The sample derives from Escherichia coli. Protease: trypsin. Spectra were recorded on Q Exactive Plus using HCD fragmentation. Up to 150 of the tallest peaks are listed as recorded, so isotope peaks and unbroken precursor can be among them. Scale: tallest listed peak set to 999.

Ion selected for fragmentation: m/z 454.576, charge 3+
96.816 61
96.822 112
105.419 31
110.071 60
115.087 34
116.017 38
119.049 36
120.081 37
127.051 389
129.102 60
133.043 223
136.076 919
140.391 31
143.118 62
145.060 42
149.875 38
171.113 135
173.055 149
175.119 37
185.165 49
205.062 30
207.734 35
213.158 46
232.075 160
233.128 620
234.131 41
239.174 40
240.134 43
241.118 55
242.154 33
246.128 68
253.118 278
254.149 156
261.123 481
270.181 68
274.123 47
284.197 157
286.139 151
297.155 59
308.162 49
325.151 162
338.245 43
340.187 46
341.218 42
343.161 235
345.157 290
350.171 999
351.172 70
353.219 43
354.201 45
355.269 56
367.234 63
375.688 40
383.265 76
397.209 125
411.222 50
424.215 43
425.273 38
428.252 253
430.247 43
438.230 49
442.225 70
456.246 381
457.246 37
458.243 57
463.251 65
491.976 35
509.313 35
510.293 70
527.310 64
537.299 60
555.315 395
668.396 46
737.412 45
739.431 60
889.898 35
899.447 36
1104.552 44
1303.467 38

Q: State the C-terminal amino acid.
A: Alanine, written A.

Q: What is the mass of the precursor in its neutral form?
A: Take the m/z, subtract 1.00728, multiply what remains by 3, and you get 1360.706 Da.

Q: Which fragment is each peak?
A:
253.12 → y2
350.17 → y3
463.25 → y4
173.06 → b2
286.14 → b3
343.16 → b4
456.25 → b5
555.32 → b6
668.40 → b7
739.43 → b8
325.15 → b4-H2O
438.23 → b5-H2O
537.30 → b6-H2O
145.06 → a2
428.25 → a5
143.12 → LG-CO internal
171.11 → LG internal
185.17 → LV-CO internal
213.16 → LV internal
232.08 → AC[+57.0215] internal
233.13 → PY-CO internal
246.13 → C[+57.0215]L-CO internal
261.12 → PY internal
270.18 → GLV internal
274.12 → C[+57.0215]L internal
284.20 → LGL internal
345.16 → IAC[+57.0215] internal
383.27 → LGLV internal
458.24 → IAC[+57.0215]L internal
133.04 → immonium C(cam)
136.08 → immonium Y
234.13 → PY-CO internal iso1
351.17 → y3 iso1
457.25 → b5 iso1

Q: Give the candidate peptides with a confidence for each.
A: GDLGLVIAC[+57.0215]LPYA [0.99]

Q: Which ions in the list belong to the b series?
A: b2, b3, b4, b5, b6, b7 and b8.

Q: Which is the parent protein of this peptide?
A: Large ribosomal subunit protein bL35 (rpmI, P0A7Q2), residues 53 to 65.